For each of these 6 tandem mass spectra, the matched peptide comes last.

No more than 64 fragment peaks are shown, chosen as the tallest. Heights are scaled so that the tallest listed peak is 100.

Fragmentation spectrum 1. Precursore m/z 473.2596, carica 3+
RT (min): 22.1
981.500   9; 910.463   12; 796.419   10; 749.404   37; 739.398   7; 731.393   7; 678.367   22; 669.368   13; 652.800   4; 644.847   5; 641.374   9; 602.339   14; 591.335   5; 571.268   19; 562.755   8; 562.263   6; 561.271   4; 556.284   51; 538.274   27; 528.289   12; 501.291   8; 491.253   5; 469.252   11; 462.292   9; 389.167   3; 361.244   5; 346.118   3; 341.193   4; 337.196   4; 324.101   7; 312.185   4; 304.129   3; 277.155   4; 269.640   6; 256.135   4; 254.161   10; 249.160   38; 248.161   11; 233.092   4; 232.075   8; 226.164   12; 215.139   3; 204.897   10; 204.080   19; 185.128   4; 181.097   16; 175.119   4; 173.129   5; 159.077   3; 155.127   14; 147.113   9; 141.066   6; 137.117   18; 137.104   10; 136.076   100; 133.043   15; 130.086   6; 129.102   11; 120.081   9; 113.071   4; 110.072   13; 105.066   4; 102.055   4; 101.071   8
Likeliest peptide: RPSQSIASETLTK, confident, 99%
Explained peaks: [(147.113, "y1"), (248.161, "y2"), (361.244, "y3"), (462.292, "y4"), (591.335, "y5"), (678.367, "y6"), (749.404, "y7"), (254.161, "b2"), (341.193, "b3"), (469.252, "b4"), (556.284, "b5"), (669.368, "b6"), (129.102, "y1-H2O"), (130.086, "y1-NH3"), (731.393, "y7-H2O"), (538.274, "b5-H2O"), (269.640, "b5-H2O++"), (226.164, "a2"), (528.289, "a5"), (641.374, "a6"), (389.167, "internal-ASET"), (101.071, "imm. Q"), (102.055, "imm. E")]

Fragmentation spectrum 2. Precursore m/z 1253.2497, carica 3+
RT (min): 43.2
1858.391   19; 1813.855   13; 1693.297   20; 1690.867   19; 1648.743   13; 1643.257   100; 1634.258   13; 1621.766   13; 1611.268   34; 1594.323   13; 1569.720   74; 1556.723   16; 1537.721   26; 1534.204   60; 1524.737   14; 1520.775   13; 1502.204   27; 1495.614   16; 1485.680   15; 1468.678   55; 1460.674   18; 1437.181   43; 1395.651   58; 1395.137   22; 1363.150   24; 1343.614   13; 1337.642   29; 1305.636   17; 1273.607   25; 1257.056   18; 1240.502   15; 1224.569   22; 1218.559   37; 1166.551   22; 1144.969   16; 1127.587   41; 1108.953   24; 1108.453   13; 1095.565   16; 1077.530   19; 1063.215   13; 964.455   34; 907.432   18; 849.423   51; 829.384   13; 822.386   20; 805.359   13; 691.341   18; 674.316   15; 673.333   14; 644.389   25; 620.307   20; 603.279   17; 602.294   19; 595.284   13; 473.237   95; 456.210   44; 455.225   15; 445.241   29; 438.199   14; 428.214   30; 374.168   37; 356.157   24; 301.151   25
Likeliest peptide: ATSNVFAMFDQSQIQEFKEAFNM(ox)IDQNRDGFI, probable, 90%
Explained peaks: [(849.423, "y7"), (964.455, "y8"), (1077.530, "y9"), (1224.569, "y10"), (1485.680, "y12"), (1556.723, "y13"), (1813.855, "y15"), (907.432, "y15++"), (1273.607, "y21++"), (1337.642, "y22++"), (1395.137, "y23++"), (1468.678, "y24++"), (1534.204, "y25++"), (1569.720, "y26++"), (1643.257, "y27++"), (374.168, "b4"), (473.237, "b5"), (620.307, "b6"), (691.341, "b7"), (822.386, "b8"), (1621.766, "y14-CH4SO"), (1305.636, "y22-CH4SO++"), (1363.150, "y23-CH4SO++"), (1502.204, "y25-CH4SO++"), (1537.721, "y26-CH4SO++"), (1634.258, "y27-H2O++"), (356.157, "b4-H2O"), (455.225, "b5-H2O"), (456.210, "b5-NH3"), (602.294, "b6-H2O"), (603.279, "b6-NH3"), (673.333, "b7-H2O"), (674.316, "b7-NH3"), (805.359, "b8-NH3"), (445.241, "a5"), (301.151, "internal-SNV"), (1395.651, "y23++ M+1")]

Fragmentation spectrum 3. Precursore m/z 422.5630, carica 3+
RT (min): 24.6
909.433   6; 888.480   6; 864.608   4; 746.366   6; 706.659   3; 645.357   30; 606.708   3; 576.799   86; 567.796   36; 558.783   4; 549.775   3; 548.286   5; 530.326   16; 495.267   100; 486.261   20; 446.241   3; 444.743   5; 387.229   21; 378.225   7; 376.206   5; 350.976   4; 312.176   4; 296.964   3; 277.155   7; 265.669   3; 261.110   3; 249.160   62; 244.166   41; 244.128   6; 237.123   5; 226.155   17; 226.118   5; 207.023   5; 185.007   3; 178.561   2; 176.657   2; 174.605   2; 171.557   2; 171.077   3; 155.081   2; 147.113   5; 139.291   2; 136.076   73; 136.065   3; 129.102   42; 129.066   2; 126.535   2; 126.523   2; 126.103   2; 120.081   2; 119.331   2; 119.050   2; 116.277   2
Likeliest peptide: LYTDKDTGKPK, confident, 99%
Explained peaks: [(147.113, "y1"), (244.166, "y2"), (530.326, "y5"), (265.669, "y5++"), (645.357, "y6"), (387.229, "y7++"), (888.480, "y8"), (444.743, "y8++"), (495.267, "y9++"), (576.799, "y10++"), (277.155, "b2"), (129.102, "y1-H2O"), (226.155, "y2-H2O"), (378.225, "y7-H2O++"), (486.261, "y9-H2O++"), (567.796, "y10-H2O++"), (249.160, "a2"), (244.128, "internal-DK"), (136.076, "imm. Y")]

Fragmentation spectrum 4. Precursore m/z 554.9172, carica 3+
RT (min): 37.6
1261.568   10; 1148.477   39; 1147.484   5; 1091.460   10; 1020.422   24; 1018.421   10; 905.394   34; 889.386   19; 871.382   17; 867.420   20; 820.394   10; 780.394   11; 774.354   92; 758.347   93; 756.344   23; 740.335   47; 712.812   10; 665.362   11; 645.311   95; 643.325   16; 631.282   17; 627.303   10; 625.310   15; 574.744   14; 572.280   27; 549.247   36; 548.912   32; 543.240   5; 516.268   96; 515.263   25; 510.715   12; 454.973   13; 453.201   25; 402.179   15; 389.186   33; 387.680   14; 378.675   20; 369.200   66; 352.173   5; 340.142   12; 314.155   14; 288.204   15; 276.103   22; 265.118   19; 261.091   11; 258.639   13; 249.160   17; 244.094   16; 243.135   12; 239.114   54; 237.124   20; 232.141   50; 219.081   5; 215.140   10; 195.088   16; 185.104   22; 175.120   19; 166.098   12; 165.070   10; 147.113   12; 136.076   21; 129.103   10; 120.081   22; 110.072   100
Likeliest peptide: HTYLGADMEEFHGR, confident, 99%
Explained peaks: [(175.120, "y1"), (232.141, "y2"), (369.200, "y3"), (185.104, "y3++"), (516.268, "y4"), (258.639, "y4++"), (645.311, "y5"), (774.354, "y6"), (387.680, "y6++"), (905.394, "y7"), (453.201, "y7++"), (1020.422, "y8"), (510.715, "y8++"), (1091.460, "y9"), (1148.477, "y10"), (574.744, "y10++"), (1261.568, "y11"), (631.282, "y11++"), (712.812, "y12++"), (239.114, "b2"), (402.179, "b3"), (515.263, "b4"), (572.280, "b5"), (643.325, "b6"), (758.347, "b7"), (889.386, "b8"), (1018.421, "b9"), (1147.484, "b10"), (352.173, "y3-NH3"), (627.303, "y5-H2O"), (314.155, "y5-H2O++"), (756.344, "y6-H2O"), (378.675, "y6-H2O++"), (625.310, "b6-H2O"), (740.335, "b7-H2O"), (871.382, "b8-H2O"), (548.912, "p-H2O+++"), (549.247, "p-NH3+++"), (195.088, "internal-HG"), (237.124, "internal-TY-CO"), (244.094, "internal-GAD"), (261.091, "internal-ME"), (265.118, "internal-TY"), (110.072, "imm. H"), (120.081, "imm. F"), (136.076, "imm. Y")]

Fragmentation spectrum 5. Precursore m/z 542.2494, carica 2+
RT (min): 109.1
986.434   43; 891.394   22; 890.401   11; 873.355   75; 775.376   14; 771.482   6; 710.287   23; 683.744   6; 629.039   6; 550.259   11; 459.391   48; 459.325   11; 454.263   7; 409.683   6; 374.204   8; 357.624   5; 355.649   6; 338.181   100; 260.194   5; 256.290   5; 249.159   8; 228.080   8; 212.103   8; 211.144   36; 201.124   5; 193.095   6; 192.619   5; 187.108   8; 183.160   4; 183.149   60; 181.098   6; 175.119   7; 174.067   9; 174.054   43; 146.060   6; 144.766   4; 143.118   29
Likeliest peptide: PLYC(cam)PDYR, confident, 99%
Explained peaks: [(175.119, "y1"), (338.181, "y2"), (550.259, "y4"), (710.287, "y5"), (355.649, "y5++"), (873.355, "y6"), (986.434, "y7"), (211.144, "b2"), (374.204, "b3"), (183.149, "a2")]

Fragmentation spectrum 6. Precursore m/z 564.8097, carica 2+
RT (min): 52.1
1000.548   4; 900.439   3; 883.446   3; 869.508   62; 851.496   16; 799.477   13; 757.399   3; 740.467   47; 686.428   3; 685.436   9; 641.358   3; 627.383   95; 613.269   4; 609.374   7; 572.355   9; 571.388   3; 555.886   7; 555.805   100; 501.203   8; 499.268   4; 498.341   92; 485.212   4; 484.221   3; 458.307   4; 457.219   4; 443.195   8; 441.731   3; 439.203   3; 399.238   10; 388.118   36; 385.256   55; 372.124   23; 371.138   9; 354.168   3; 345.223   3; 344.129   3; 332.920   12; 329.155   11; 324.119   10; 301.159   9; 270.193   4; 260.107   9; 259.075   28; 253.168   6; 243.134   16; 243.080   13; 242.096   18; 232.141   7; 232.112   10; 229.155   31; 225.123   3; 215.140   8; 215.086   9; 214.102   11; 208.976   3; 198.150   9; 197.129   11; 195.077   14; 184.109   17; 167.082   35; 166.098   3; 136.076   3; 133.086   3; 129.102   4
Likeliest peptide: QMELEIRPL, confident, 99%
Explained peaks: [(229.155, "y2"), (385.256, "y3"), (498.341, "y4"), (627.383, "y5"), (740.467, "y6"), (869.508, "y7"), (1000.548, "y8"), (260.107, "b2"), (609.374, "y5-H2O"), (851.496, "y7-H2O"), (242.096, "b2-H2O"), (243.080, "b2-NH3"), (371.138, "b3-H2O"), (372.124, "b3-NH3"), (484.221, "b4-H2O"), (485.212, "b4-NH3"), (613.269, "b5-H2O"), (441.731, "b7-H2O++"), (232.112, "a2"), (555.805, "p-H2O++"), (215.140, "internal-EL-CO"), (225.123, "internal-EL-H2O"), (243.134, "internal-EL"), (270.193, "internal-IR"), (399.238, "internal-EIR")]

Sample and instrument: Sample source (organism): Homo sapiens. For these spectra the fragmentation method was HCD.